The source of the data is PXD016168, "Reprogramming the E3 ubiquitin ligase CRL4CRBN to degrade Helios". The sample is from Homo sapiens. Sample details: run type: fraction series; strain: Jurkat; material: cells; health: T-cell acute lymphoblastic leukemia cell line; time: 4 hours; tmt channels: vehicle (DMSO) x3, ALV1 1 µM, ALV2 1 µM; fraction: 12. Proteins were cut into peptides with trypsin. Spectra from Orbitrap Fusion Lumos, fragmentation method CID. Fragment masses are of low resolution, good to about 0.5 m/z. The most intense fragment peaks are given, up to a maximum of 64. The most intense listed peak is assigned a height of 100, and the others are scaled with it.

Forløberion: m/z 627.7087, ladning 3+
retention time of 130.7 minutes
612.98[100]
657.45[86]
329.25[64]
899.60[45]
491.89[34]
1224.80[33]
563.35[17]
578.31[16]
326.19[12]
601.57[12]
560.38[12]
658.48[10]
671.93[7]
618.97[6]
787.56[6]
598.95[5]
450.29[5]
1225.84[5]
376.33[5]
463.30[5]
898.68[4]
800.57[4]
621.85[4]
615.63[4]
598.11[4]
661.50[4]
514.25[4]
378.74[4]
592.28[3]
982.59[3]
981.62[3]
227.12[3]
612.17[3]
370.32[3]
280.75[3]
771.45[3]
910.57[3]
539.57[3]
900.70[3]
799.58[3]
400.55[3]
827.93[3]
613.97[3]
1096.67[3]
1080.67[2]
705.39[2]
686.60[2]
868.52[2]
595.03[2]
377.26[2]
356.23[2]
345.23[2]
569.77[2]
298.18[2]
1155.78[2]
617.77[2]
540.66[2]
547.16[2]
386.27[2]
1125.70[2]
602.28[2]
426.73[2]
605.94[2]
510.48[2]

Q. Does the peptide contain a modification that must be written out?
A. Yes, it is modified: a TMT 6/10/11-plex tag on the N-terminus and a TMT 6/10/11-plex tag on K13.

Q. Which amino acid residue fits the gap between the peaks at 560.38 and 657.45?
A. A difference of 97.07 is observed; it matches proline (P), residue mass 97.05.

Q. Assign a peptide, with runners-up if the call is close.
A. [TMT6plex]-IEVSLQPEVPPSK[TMT6plex]
Match confidence: high, 99%

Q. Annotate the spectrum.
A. 657.45 (y4); 329.25 (y4++); 899.60 (b6); 491.89 (y7++); 1224.80 (b9); 563.35 (b8++); 560.38 (y3); 450.29 (b6++); 1225.84 (b9 isotope); 376.33 (y1); 463.30 (y2); 661.50 (b10++); 982.59 (y7); 280.75 (y3++); 771.45 (b5); 900.70 (b6 isotope); 705.39 (y11++); 868.52 (y6-NH3); 1125.70 (b8)

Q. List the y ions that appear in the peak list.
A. y1, y2, y3, y4, y7 and y11.

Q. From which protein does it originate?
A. Nucleolar protein 11 (NOL11, Q9H8H0), residues 387 to 399.

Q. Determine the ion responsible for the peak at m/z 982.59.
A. At m/z 982.59 the ion is y7, which denotes the last 7 residues (PEVPPSK), charge 1+.